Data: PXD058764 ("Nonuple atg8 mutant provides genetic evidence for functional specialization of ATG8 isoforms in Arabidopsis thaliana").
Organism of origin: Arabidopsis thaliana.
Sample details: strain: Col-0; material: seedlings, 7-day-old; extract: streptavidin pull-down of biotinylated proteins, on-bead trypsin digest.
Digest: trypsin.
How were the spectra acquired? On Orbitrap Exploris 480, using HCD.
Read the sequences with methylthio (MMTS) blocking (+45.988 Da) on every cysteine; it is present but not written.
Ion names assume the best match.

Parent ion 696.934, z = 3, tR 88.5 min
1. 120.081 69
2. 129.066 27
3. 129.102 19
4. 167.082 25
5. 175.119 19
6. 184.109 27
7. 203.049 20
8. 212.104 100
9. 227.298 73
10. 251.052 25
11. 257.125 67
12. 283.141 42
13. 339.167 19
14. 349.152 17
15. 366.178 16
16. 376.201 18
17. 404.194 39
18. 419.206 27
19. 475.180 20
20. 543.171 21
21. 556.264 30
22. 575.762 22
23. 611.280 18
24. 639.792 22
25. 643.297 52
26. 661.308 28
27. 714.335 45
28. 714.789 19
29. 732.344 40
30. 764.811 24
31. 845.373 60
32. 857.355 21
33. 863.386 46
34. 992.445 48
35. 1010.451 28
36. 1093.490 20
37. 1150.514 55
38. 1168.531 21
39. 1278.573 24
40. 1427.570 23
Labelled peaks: no assignments
Peptide candidates: none found